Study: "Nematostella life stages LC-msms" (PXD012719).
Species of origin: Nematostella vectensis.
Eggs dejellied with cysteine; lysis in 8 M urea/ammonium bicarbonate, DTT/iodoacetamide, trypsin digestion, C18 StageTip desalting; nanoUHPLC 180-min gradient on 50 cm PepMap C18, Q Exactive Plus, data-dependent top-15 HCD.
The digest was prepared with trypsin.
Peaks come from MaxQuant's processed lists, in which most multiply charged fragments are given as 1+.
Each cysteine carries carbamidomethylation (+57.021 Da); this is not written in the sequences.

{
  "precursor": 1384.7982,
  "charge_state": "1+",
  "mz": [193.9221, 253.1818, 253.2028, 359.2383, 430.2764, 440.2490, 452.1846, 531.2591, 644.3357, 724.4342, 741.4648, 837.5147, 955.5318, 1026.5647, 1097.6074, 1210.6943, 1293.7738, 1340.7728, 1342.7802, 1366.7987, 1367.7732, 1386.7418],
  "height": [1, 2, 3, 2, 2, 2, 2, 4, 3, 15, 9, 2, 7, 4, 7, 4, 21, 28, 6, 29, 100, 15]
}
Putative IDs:
  CITGVLPTLAALR, probability 99%
Modified residues: only the fixed ones; Theoretical neutral mass: 1383.7908 Da; Matched intensity: 70%; From protein: Vitellogenin (NEMVEDRAFT_v1g205229, A7S177); Position in protein: 1079-1091; Precursor neutral mass: 1383.791 Da; Stretches of unproven order: C1-V5, P7-L9
Fragment annotation:
359.2383,y3
430.2764,y4
741.4648,y7
531.2591,b5
644.3357,b6
955.5318,b9
1026.5647,b10
1097.6074,b11
1210.6943,b12
724.4342,y7-NH3
837.5147,y8-NH3
1366.7987,precursor-H2O
1367.7732,precursor-NH3